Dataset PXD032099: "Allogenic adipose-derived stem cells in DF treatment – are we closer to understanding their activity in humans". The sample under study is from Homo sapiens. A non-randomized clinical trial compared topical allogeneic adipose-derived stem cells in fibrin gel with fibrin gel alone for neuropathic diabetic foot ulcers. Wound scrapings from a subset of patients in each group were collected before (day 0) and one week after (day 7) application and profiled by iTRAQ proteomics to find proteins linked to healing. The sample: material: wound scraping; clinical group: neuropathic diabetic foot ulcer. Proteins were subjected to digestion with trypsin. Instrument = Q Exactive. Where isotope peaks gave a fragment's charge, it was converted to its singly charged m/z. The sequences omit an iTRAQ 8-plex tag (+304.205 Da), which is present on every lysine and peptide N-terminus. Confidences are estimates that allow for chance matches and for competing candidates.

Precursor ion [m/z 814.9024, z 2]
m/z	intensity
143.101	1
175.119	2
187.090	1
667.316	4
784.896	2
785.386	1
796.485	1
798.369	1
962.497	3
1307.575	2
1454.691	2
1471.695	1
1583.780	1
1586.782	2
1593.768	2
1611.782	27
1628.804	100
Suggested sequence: SANNRDNTYNR (60%); alternatively anything else (40%)
What each peak is:
175.12	y1
667.32	y5
962.50	b6
1454.69	b10
1628.80	precursor